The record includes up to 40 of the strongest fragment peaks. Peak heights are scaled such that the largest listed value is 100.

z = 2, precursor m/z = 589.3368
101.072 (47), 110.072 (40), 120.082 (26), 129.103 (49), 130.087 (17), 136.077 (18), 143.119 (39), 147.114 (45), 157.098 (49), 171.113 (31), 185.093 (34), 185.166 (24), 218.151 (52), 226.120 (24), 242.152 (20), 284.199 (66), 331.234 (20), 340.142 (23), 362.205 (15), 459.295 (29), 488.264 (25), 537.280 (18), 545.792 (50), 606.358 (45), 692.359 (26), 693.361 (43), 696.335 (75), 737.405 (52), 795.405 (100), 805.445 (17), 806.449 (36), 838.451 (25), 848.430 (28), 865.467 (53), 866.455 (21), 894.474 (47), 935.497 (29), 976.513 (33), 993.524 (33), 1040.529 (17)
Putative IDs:
- GLLVVGNYGTGK (99%)
Modifications: none
Elemental formula: C53H88N14O16
Calculated monoisotopic mass: 1176.6503 Da
Order not shown by the fragments: G1-L2, G6-Y8, G9-G11
Identified fragments: 147.114 is y1 | 362.205 is y4 | 696.335 is y7 | 795.405 is y8 | 894.474 is y9 | 171.113 is b2 | 284.199 is b3 | 129.103 is y1-H2O | 130.087 is y1-NH3 | 143.119 is a2 | 136.077 is Imm-Y
Likely also present: SPQQMFGALAK (2+), giving 185.093 is b2 | 218.151 is y2 | 331.234 is y3 | 459.295 is y5 | 737.405 is y7 | 865.467 is y8 | 993.524 is y9

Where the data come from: Proteolysis: trypsin. Peptides were fragmented with HCD and the spectra were recorded on Orbitrap Exploris 480.